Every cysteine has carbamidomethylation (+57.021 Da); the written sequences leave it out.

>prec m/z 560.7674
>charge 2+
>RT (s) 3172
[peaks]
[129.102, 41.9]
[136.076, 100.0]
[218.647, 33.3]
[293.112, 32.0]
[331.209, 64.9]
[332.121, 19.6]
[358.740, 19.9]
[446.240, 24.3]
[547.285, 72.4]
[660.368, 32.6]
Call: (pyro)-QGYEITDVGR [99%]
Formula: C48H73N13O18
Calculated monoisotopic mass: 1119.5197 Da
Intensity explained: 78%
Source protein: Uncharacterized protein (KXV57_002594, A0A229YAS1)
Taxon: Aspergillus fumigatus
Neutral mass: 1119.520 Da
Order taken from the database: Q1-Y3, V8-R10
Fragment matches:
imm Y: 136.076
y5: 547.285
y3: 331.209
y6: 660.368
int YE: 293.112
y4: 446.240
b3: 332.121

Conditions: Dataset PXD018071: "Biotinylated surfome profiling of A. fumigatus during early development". The sample analysed here came from Aspergillus fumigatus CEA10. Sample conditions: strain: CEA10; extract: SDS buffer extract. Enzymatic digestion was performed using trypsin. Spectrometer: Q Exactive HF.